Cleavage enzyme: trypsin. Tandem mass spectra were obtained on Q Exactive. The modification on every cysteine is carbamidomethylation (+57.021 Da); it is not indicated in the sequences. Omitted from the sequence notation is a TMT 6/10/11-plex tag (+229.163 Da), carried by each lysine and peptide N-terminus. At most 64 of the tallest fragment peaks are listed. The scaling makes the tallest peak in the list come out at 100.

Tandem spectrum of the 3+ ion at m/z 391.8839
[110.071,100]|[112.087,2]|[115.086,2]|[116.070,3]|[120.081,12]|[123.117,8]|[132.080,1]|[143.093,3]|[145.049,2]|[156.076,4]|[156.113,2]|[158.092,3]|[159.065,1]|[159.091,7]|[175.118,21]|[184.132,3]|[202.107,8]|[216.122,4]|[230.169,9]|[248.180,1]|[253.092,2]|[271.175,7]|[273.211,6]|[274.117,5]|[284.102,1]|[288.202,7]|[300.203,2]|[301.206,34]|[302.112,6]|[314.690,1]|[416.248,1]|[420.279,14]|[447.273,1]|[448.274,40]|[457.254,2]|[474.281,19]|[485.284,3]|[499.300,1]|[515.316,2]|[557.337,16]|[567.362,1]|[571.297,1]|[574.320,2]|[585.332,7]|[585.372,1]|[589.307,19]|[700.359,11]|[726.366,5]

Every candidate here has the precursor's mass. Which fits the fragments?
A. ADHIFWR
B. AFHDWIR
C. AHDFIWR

Result: B, AFHDWIR. Totals of matched b and y ions: 2 for A, 9 for B and 4 for C.

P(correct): 99%
What each peak is: 110.071 -> imm H | 112.087 -> imm R-17 | 120.081 -> imm F | 158.092 -> y1-17 | 159.091 -> imm W | 175.118 -> y1 | 230.169 -> cleaved tag | 253.092 -> int(HD) | 271.175 -> y2-17 | 273.211 -> a1 | 274.117 -> int(DW-28) | 288.202 -> y2 | 301.206 -> b1 | 302.112 -> int(DW) | 420.279 -> a2 | 448.274 -> b2 | 457.254 -> y3-17 | 474.281 -> y3 | 557.337 -> a3 | 571.297 -> y4-18 | 585.332 -> b3 | 589.307 -> y4 | 700.359 -> b4 | 726.366 -> y5